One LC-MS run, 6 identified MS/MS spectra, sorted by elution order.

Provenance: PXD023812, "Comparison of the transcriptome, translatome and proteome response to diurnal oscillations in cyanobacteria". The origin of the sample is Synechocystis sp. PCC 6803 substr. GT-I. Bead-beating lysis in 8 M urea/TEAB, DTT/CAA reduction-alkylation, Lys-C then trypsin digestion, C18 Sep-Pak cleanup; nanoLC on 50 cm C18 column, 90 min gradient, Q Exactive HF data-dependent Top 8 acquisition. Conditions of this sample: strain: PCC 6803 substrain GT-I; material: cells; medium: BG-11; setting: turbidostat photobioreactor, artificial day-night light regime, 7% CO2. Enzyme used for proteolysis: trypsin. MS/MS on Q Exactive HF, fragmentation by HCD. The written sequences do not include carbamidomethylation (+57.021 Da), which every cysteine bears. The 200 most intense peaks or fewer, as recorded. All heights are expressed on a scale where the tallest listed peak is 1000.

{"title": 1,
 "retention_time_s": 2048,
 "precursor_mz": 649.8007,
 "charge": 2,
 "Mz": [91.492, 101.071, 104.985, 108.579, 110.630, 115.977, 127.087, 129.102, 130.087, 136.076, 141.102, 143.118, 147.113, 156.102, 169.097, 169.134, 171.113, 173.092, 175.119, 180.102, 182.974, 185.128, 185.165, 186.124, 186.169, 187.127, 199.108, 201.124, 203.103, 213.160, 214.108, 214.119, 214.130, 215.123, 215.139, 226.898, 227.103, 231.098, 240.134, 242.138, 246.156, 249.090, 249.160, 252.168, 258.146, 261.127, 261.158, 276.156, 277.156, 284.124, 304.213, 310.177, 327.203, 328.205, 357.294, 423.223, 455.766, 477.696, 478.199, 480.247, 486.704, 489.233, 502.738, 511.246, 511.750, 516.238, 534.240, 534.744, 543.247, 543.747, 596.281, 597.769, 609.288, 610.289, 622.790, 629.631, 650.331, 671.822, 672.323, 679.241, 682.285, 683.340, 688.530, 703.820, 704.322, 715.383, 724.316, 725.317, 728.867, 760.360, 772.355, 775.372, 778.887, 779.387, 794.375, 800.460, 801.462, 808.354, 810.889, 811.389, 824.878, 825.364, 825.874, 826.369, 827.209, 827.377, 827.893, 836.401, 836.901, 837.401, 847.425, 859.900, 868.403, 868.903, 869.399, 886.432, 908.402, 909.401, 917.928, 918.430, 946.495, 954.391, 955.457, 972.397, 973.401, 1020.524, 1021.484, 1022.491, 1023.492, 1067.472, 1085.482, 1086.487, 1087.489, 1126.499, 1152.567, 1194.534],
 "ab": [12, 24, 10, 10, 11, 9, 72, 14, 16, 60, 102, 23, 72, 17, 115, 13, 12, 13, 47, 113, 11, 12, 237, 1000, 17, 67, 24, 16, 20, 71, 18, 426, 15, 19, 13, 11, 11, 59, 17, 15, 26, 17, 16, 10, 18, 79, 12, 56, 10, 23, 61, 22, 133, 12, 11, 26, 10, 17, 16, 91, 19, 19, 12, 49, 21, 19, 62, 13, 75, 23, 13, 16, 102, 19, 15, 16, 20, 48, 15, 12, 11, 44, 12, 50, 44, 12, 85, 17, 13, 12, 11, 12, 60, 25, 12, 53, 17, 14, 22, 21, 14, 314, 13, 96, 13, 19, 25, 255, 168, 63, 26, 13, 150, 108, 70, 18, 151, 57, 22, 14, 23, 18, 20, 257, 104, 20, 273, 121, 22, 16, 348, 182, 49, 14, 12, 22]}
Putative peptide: NVLM[Oxidation]TDEGFEK (prob. 0.99)
Identified fragments:
129.102  y1-H2O
130.087  y1-NH3
147.113  y1
185.165  internal-VL-CO
186.124  a2
186.169  internal-VL-CO 13C
187.127  a2 13C
213.160  internal-VL
214.119  b2
215.123  b2 13C
249.090  internal-M[Oxidation]T
258.146  y2-H2O
261.127  internal-LM[Oxidation]
276.156  y2
310.177  b3-NH3
327.203  b3
328.205  b3 13C
423.223  y3
477.696  y8-H2O^2
478.199  y8-H2O^2 13C
480.247  y4
486.704  y8^2
511.246  y9-CH4SO^2
511.750  y9-CH4SO^2 13C
534.240  y9-H2O^2
534.744  y9-H2O^2 13C
543.247  y9^2
543.747  y9^2 13C
609.288  y5
610.289  y5 13C
724.316  y6
725.317  y6 13C
825.364  y7
826.369  y7 13C
827.377  y7 13C2
908.402  y8-CH4SO
909.401  y8-CH4SO 13C
954.391  y8-H2O
972.397  y8
973.401  y8 13C
1021.484  y9-CH4SO
1022.491  y9-CH4SO 13C
1023.492  y9-CH4SO 13C2
1067.472  y9-H2O
1085.482  y9
1086.487  y9 13C
1087.489  y9 13C2

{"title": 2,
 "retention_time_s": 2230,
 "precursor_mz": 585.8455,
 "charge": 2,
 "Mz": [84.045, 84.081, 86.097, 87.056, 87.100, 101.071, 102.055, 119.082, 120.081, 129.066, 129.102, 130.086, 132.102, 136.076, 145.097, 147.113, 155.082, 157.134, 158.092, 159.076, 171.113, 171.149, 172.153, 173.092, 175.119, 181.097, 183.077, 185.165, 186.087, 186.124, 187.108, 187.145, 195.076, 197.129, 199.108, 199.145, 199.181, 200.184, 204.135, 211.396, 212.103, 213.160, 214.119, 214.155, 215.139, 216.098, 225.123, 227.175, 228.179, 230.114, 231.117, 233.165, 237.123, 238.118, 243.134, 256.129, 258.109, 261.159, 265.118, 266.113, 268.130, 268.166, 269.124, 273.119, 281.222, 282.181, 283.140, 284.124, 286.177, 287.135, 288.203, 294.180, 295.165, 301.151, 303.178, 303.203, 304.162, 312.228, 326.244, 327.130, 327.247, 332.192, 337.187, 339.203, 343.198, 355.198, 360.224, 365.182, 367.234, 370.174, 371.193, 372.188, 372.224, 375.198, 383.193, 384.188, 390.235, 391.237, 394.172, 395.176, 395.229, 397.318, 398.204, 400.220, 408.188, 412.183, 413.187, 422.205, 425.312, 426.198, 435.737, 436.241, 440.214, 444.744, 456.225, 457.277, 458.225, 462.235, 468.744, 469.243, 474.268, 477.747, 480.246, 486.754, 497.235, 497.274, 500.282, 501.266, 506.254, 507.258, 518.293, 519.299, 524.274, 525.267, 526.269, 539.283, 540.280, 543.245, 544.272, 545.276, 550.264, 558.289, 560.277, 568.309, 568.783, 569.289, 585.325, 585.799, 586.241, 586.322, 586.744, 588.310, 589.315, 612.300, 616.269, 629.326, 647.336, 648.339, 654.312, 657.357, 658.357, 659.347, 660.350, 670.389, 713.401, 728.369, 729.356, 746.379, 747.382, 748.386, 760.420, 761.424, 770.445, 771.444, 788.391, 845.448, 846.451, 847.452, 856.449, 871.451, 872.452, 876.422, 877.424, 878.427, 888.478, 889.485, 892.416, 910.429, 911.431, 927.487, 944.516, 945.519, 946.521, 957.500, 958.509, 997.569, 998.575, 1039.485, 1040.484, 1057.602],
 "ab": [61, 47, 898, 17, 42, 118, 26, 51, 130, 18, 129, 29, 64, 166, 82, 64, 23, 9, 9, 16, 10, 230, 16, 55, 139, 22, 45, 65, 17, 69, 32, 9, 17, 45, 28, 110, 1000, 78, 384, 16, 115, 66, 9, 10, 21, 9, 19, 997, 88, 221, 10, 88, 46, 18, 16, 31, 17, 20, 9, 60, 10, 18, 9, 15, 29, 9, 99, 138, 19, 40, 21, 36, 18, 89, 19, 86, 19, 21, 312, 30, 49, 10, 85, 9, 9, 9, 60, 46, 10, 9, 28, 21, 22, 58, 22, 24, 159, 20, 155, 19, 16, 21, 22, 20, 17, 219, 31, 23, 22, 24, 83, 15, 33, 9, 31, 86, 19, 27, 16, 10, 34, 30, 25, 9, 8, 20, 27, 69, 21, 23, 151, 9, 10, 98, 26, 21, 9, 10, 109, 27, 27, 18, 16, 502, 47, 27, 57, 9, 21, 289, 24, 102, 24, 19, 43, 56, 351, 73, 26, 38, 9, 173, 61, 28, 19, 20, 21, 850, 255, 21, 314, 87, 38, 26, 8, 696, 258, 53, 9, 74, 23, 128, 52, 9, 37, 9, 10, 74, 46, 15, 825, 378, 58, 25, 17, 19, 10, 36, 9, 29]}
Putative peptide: LIVVSANVAER (prob. 0.99)
Identified fragments:
84.045  immonium E-H2O
86.097  immonium L/I
87.056  immonium N
87.100  immonium L/I 13C
102.055  immonium E
158.092  y1-NH3
159.076  internal-SA
171.113  internal-VA
171.149  internal-VV-CO
172.153  internal-VV-CO 13C
175.119  y1
185.165  internal-IV-CO
186.087  internal-AN
186.124  internal-NV-CO
187.108  internal-VS
199.145  internal-VV
199.181  a2
200.184  a2 13C
213.160  internal-IV
214.119  internal-NV
227.175  b2
228.179  b2 13C
268.166  internal-VVS-H2O
273.119  internal-SAN
286.177  internal-VVS
287.135  y2-NH3
304.162  y2
312.228  internal-IVV
326.244  b3
327.247  b3 13C
365.182  y7-NH3^2
372.188  internal-VSAN
375.198  y3
397.318  a4
425.312  b4
474.268  y4
588.310  y5
589.315  y5 13C
659.347  y6
660.350  y6 13C
728.369  y7-H2O
729.356  y7-NH3
746.379  y7
747.382  y7 13C
748.386  y7 13C2
845.448  y8
846.451  y8 13C
847.452  y8 13C2
927.487  y9-NH3
944.516  y9
945.519  y9 13C
946.521  y9 13C2
1057.602  y10

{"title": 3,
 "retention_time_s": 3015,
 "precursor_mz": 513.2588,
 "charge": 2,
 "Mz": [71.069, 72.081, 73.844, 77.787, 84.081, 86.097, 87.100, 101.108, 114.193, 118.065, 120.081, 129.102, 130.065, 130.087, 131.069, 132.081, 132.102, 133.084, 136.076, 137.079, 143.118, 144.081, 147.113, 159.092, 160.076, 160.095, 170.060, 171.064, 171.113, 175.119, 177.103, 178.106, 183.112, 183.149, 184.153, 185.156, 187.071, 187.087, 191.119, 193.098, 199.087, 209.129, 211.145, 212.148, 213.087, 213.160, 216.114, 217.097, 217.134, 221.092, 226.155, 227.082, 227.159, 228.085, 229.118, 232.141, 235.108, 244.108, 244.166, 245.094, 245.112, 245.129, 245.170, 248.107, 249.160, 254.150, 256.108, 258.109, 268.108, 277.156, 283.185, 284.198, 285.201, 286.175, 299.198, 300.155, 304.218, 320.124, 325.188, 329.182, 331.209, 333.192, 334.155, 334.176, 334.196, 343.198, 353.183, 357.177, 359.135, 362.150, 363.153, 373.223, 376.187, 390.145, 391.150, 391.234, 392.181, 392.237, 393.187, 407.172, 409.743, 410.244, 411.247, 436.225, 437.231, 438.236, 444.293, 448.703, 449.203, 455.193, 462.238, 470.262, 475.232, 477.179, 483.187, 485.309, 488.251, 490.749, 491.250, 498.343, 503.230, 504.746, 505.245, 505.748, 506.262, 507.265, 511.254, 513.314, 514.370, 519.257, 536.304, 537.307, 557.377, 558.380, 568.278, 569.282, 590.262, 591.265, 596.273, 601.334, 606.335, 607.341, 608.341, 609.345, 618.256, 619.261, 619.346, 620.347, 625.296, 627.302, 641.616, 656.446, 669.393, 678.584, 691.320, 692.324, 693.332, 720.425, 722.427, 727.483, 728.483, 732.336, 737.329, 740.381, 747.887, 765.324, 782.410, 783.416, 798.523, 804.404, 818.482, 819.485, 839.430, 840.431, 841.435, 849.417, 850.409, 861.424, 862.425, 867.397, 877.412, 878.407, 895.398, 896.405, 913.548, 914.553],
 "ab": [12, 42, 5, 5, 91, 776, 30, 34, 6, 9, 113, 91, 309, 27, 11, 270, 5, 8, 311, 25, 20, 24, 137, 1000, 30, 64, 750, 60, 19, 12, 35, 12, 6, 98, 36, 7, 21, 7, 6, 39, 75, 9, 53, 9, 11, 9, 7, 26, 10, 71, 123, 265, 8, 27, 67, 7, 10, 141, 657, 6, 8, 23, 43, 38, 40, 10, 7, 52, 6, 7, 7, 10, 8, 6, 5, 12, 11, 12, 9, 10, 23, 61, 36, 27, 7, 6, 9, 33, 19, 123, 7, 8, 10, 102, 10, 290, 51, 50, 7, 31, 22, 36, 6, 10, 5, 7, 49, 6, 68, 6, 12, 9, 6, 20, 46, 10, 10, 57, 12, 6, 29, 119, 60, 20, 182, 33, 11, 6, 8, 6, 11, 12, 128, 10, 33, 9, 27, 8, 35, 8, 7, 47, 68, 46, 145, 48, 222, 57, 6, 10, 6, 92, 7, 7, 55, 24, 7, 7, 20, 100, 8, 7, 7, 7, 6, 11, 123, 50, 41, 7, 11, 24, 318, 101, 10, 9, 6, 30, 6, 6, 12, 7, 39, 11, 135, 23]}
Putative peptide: WGYIDFPK (prob. 0.99)
Identified fragments:
84.081  immonium K-NH3
86.097  immonium L/I
87.100  immonium L/I 13C
101.108  immonium K
120.081  immonium F
129.102  y1-H2O
130.087  y1-NH3
136.076  immonium Y
137.079  immonium Y 13C
147.113  y1
159.092  immonium W
160.095  immonium W 13C
193.098  internal-GY-CO
216.114  a2
217.134  internal-FP-CO
221.092  internal-GY
226.155  y2-H2O
227.159  y2-H2O 13C
229.118  internal-ID
244.108  b2
244.166  y2
245.112  b2 13C
245.129  internal-FP
249.160  internal-YI-CO
277.156  internal-YI
334.176  internal-GYI
373.223  y3-H2O
376.187  internal-IDF
391.234  y3
392.181  internal-YID
392.237  y3 13C
393.187  internal-YID 13C
407.172  b3
449.203  internal-GYID
488.251  y4-H2O
504.746  precursor-NH3^2
505.245  precursor-NH3^2 13C
505.748  precursor-NH3^2 13C2
506.262  y4
507.265  y4 13C
601.334  y5-H2O
619.346  y5
620.347  y5 13C
782.410  y6
783.416  y6 13C
839.430  y7
840.431  y7 13C
841.435  y7 13C2

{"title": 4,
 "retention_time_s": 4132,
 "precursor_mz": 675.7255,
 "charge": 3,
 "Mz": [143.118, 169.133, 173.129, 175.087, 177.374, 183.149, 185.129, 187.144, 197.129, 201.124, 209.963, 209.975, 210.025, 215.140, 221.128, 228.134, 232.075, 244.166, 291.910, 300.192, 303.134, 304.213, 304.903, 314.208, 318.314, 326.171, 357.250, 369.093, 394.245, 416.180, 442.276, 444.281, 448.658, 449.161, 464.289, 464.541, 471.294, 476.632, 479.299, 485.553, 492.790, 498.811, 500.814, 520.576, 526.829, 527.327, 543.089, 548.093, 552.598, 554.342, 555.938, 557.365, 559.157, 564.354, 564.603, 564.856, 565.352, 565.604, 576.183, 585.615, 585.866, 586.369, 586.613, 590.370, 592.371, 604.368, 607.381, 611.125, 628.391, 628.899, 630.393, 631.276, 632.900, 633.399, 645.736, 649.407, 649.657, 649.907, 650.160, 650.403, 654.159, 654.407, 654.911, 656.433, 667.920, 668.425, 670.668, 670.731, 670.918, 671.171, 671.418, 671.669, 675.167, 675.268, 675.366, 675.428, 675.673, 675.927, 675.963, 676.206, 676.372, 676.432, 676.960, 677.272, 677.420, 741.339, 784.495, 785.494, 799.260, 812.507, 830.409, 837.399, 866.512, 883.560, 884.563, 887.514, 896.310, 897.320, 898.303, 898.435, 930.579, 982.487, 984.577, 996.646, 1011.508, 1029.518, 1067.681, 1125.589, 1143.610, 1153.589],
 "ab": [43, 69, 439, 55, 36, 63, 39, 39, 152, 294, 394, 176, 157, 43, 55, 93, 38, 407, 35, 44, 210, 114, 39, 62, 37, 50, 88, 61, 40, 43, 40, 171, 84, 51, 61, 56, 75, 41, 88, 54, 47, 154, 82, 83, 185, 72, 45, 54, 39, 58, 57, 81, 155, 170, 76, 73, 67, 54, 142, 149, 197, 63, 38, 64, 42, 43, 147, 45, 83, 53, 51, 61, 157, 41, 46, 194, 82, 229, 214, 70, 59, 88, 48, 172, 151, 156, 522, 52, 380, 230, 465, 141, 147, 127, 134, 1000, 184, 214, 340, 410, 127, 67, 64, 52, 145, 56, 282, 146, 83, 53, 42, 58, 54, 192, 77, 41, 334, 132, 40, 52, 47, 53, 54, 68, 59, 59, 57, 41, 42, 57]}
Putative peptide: SILTQASQEALVQVLSLPK (prob. 0.99)
Identified fragments:
173.129  a2
201.124  b2
244.166  y2
300.192  internal-VLS
314.208  b3
357.250  y3
416.180  internal-ASQE
444.281  y4
557.365  y5
656.433  y6
784.495  y7
785.494  y7 13C
883.560  y8
884.563  y8 13C
996.646  y9
1011.508  b10-H2O
1029.518  b10
1067.681  y10
1125.589  b11-NH3

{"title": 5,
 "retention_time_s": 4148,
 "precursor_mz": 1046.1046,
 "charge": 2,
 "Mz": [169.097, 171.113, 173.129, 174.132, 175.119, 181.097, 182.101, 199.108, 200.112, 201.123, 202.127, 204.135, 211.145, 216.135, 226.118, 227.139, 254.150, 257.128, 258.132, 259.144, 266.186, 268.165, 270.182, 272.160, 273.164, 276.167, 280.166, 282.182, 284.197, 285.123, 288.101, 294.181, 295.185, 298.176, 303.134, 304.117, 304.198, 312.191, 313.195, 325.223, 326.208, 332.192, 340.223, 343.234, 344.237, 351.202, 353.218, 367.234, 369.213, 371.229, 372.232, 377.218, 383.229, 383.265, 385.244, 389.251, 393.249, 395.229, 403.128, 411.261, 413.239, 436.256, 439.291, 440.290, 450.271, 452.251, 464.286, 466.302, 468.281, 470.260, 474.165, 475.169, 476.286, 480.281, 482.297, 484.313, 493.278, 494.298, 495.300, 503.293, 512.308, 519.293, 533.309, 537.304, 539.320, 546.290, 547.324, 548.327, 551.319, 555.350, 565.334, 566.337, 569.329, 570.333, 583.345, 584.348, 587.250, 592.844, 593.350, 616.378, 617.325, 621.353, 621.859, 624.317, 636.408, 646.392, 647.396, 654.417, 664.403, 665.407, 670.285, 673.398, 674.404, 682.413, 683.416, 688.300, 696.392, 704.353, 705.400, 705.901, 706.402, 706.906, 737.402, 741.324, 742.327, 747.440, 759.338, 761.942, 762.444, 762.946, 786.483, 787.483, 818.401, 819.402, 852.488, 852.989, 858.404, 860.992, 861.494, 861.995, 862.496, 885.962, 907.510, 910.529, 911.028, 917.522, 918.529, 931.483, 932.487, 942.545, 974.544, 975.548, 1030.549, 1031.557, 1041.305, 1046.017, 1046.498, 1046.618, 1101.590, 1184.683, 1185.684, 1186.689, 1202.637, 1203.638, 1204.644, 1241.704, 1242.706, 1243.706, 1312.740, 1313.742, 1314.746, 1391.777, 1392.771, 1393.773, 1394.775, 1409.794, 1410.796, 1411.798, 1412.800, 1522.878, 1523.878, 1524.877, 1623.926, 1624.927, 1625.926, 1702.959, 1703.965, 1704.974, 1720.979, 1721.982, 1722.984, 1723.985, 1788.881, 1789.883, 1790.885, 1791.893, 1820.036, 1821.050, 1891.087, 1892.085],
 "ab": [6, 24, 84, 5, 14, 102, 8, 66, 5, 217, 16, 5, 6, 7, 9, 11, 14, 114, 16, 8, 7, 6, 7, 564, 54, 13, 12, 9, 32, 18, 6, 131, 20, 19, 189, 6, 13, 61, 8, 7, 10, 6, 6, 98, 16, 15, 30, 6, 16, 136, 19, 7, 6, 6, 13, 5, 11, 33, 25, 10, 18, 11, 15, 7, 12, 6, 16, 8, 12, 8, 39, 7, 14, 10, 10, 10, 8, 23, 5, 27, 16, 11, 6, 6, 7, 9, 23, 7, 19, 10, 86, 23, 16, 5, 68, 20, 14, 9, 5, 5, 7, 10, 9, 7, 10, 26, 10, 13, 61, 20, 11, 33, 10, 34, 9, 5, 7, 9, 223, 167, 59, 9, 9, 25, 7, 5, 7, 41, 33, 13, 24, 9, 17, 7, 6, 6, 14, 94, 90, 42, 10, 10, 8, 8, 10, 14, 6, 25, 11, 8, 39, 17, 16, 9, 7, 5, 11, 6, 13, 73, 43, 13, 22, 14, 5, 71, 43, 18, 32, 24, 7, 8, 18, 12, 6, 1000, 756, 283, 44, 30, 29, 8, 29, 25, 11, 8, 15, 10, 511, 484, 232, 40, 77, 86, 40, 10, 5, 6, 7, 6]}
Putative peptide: TVAVPTIPAGPLGMLGINITR (prob. 0.99)
Identified fragments:
169.097  internal-PA
171.113  internal-VA
173.129  a2
174.132  a2 13C
175.119  y1
181.097  internal-PT-H2O
182.101  internal-PT-H2O 13C
199.108  internal-PT
200.112  internal-PT 13C
201.123  b2
202.127  b2 13C
211.145  internal-IP
226.118  internal-PAG
254.150  b3-H2O
268.165  internal-AVP
270.182  internal-VAV
272.160  b3
273.164  b3 13C
276.167  y2
280.166  internal-VPT-H2O
282.182  internal-IPA
284.197  internal-LGI
294.181  internal-PTI-H2O
295.185  internal-PTI-H2O 13C
298.176  internal-VPT
312.191  internal-PTI
313.195  internal-PTI 13C
343.234  a4
344.237  a4 13C
353.218  b4-H2O
367.234  internal-VAVP
369.213  internal-AVPT
371.229  b4
372.232  b4 13C
383.229  internal-TIPA
389.251  y3
411.261  internal-VPTI
436.256  internal-PAGPL
450.271  b5-H2O
468.281  b5
480.281  internal-PTIPA
493.278  internal-PAGPLG
503.293  y4
537.304  internal-PTIPAG
551.319  b6-H2O
569.329  b6
570.333  b6 13C
592.844  y11^2
593.350  y11^2 13C
616.378  y5
621.353  y12^2
621.859  y12^2 13C
654.417  a7
664.403  b7-H2O
665.407  b7-H2O 13C
673.398  y6
674.404  y6 13C
682.413  b7
683.416  b7 13C
696.392  y14-H2O^2
705.400  y14^2
705.901  y14^2 13C
706.402  y14^2 13C2
706.906  y14^2 13C3
761.942  y15^2
762.444  y15^2 13C
762.946  y15^2 13C2
786.483  y7
787.483  y7 13C
860.992  y17^2
861.494  y17^2 13C
861.995  y17^2 13C2
862.496  y17^2 13C3
910.529  y18^2
911.028  y18^2 13C
917.522  y8
918.529  y8 13C
974.544  y9
975.548  y9 13C
1184.683  y11
1185.684  y11 13C
1186.689  y11 13C2
1241.704  y12
1242.706  y12 13C
1243.706  y12 13C2
1312.740  y13
1313.742  y13 13C
1314.746  y13 13C2
1391.777  y14-H2O
1392.771  y14-NH3
1393.773  y14-NH3 13C
1394.775  y14-NH3 13C2
1409.794  y14
1410.796  y14 13C
1411.798  y14 13C2
1412.800  y14 13C3
1522.878  y15
1523.878  y15 13C
1524.877  y15 13C2
1623.926  y16
1624.927  y16 13C
1625.926  y16 13C2
1702.959  b18
1703.965  y17-NH3
1704.974  y17-NH3 13C
1720.979  y17
1721.982  y17 13C
1722.984  y17 13C2
1723.985  y17 13C3
1820.036  y18
1821.050  y18 13C
1891.087  y19
1892.085  y19 13C

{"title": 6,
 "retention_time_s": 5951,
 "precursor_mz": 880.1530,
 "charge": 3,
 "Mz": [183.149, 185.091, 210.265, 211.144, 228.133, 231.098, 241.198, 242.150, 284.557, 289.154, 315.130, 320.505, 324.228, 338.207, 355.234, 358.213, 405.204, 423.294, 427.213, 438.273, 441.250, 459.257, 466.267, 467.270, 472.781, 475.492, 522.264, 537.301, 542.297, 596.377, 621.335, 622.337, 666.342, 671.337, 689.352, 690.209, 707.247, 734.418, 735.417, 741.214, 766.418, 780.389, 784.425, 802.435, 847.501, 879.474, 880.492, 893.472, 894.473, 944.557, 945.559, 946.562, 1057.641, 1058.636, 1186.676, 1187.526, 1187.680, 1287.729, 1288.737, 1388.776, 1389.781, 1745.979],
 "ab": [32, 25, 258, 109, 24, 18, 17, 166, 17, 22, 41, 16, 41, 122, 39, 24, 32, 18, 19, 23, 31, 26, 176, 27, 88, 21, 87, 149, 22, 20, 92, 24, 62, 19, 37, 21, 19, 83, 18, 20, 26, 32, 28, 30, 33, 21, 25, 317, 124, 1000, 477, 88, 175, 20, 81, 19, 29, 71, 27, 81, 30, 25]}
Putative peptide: [Gln->pyro-Glu]-QLLQAENLPLFTTEIPLLVAFER (prob. 0.99)
Identified fragments:
183.149  internal-LP-CO
211.144  internal-LP
228.133  internal-NL
231.098  internal-TE
242.150  internal-LQ
315.130  internal-AEN
324.228  internal-LPL
338.207  b3
355.234  internal-LLQ
358.213  internal-PLF
423.294  internal-PLLV
438.273  a4
459.257  internal-PLFT
466.267  b4
467.270  b4 13C
472.781  y8^2
522.264  y4
537.301  b5
621.335  y5
622.337  y5 13C
666.342  b6
689.352  internal-PLFTTE
734.418  y6
735.417  y6 13C
780.389  b7
847.501  y7
893.472  b8
894.473  b8 13C
944.557  y8
945.559  y8 13C
946.562  y8 13C2
1057.641  y9
1058.636  y9 13C
1186.676  y10
1187.680  y10 13C
1287.729  y11
1288.737  y11 13C
1388.776  y12
1389.781  y12 13C
1745.979  y15